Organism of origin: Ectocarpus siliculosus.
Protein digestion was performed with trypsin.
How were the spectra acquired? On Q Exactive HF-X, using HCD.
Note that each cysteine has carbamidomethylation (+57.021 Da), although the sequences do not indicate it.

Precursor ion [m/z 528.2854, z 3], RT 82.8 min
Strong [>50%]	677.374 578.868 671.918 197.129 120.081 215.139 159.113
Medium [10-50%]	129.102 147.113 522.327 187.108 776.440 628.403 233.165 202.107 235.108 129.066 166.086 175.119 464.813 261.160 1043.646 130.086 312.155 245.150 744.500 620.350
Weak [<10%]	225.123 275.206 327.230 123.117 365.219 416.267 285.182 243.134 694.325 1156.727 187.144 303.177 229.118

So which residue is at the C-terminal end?
Arginine, written R.

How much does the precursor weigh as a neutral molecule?
By the relation M = (m/z − 1.00728) × 3, M is 1581.834 Da.

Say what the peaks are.
120.081 -> immonium F; 175.119 -> y1; 233.165 -> a2; 261.160 -> b2; 303.177 -> y2; 416.267 -> y3; 620.350 -> y5; 677.374 -> y6; 694.325 -> b6; 776.440 -> y7

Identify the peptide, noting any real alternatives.
LFMTSNLVGGFIQR (confident, 99%)

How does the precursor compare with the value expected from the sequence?
Expected m/z 528.2852; deviation +0.4 ppm.